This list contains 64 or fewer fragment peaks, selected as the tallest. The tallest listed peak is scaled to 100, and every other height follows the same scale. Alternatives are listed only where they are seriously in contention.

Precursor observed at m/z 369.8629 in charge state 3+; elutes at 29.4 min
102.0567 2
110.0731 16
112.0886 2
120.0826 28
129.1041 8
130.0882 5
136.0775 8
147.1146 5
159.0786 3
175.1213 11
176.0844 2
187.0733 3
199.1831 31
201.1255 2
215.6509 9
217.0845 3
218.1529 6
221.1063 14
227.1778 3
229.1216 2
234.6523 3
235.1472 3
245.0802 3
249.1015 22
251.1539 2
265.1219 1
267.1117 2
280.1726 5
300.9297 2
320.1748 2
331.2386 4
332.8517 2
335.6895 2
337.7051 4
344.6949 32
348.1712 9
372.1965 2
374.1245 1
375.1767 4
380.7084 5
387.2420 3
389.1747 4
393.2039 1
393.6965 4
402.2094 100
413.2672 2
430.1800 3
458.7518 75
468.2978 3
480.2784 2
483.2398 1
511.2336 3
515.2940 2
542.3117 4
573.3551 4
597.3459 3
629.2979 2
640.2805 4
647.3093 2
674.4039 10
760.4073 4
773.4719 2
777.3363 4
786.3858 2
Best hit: [Gln->pyro-Glu]-QHVYEHIAK
Posterior probability: 0.99
Modifications: cyclisation to pyroglutamate on the N-terminus
Formula: C51H74N14O14
Mass error: +14.4 ppm
Explained intensity: 28%
Cleavages seen: 8 of 8
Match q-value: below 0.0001
Ion assignments:
249.1015,b_2
110.0731,H immonium
221.1063,a_2
348.1712,b_3
129.1041,y_1-H2O
136.0775,Y immonium
218.1529,y_2
147.1146,y_1
380.7084,y_6 2+
130.0882,y_1-NH3
389.1747,b_6 2+
640.2805,b_5
331.2386,y_3
760.4073,y_6
777.3363,b_6
597.3459,y_5
468.2978,y_4
430.1800,int YEH
234.6523,y_4 2+
511.2336,b_4
201.1255,y_2-NH3
102.0567,E immonium
332.8517,y_8 3+
320.1748,a_3
372.1965,y_6-NH3 2+
483.2398,a_4

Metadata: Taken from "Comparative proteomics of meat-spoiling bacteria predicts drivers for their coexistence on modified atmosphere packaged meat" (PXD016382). The sample: material: bacterial cells; medium: meat simulation medium; time: exponential growth phase. Proteolytic enzyme: trypsin. Acquisition details: instrument Q Exactive HF-X, fragmentation HCD.